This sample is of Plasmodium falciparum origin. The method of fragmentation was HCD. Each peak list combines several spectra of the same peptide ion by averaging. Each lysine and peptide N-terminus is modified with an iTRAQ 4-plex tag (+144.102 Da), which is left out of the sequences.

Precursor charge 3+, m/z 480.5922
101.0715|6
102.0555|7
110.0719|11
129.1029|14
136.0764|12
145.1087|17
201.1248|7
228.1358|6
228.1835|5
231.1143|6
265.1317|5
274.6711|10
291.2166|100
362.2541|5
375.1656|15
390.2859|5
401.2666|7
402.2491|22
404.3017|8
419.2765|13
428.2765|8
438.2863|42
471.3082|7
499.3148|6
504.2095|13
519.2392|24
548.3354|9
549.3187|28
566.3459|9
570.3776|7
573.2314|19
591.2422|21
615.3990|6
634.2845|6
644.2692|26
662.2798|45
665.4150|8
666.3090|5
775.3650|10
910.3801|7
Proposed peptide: DDESAIVQFK
Probability correct: 99%
Mods: only the fixed ones | Chemical formula: C58[13C]6H102N14[15N]2O21 | Calculated monoisotopic mass: 1438.7547 Da | Share of listed intensity explained: 66% | Cleavages seen: 8 of 9 | Stretches of unproven order: D1-D2
Ions assigned: 291.2166 y1, 662.2798 b5, 438.2863 y2, 549.3187 y3-NH3, 644.2692 b5-H2O, 591.2422 b4, 573.2314 b4-H2O, 145.1087 intact tag, 375.1656 b2, 504.2095 b3, 775.3650 b6, 548.3354 y3-H2O, 566.3459 y3, 665.4150 y4, 102.0555 Imm-E, 101.0715 Imm-Q, 228.1358 int. VQ, 634.2845 a5